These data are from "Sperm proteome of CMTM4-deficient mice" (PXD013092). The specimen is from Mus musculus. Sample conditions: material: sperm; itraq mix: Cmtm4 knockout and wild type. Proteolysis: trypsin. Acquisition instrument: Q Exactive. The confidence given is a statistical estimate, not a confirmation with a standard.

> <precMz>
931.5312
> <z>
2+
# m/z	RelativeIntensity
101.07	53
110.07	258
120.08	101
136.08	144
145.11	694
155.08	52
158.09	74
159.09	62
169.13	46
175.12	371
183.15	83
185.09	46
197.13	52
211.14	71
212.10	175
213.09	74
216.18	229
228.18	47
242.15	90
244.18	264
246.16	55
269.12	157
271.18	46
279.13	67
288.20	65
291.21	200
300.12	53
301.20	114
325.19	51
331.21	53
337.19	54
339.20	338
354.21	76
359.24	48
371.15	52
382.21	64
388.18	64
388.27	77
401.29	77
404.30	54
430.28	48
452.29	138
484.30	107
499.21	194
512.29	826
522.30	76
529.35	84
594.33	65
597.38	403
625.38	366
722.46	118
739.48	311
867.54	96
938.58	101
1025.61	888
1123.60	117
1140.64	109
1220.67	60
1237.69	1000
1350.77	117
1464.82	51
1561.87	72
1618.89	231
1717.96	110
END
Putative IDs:
1. [iTRAQ4plex]-VGPNLPDSAQPLQLLR: high, 99%
Theoretical neutral mass: 1861.0543 Da | Explained intensity: 83% | Backbone bonds with an ion: 14 of 15 | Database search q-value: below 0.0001 | Taxon: Mus musculus | Precursor neutral mass: 1861.048 Da | Order not fixed by the main ion series: P11-L12
Identified fragments: {"y1": 175.12, "y2": 288.20, "y3": 401.29, "y4": 529.35, "y6": 739.48, "y7": 867.54, "y8": 938.58, "y9": 1025.61, "y10": 1140.64, "y11": 1237.69, "y12": 1350.77, "y13": 1464.82, "y14": 1561.87, "y15": 1618.89, "b1": 244.18, "b2": 301.20, "b4": 512.29, "b5": 625.38, "b10": 1123.60, "y1-NH3": 158.09, "y2-NH3": 271.18, "y6-NH3": 722.46, "y11-NH3": 1220.67, "a1": 216.18, "a4": 484.30, "a5": 597.38, "internal GP": 155.08, "internal LP-CO": 183.15, "internal PD-CO": 185.09, "internal LP": 211.14, "internal PN": 212.10, "internal PD": 213.09, "internal LQ": 242.15, "internal GPN": 269.12, "internal PDS": 300.12, "internal PNL": 325.19, "internal QPL": 339.20, "internal PDSA": 371.15, "internal GPNL": 382.21, "internal PLQL": 452.29, "internal PDSAQ": 499.21, "immonium Q": 101.07, "cleaved tag": 145.11}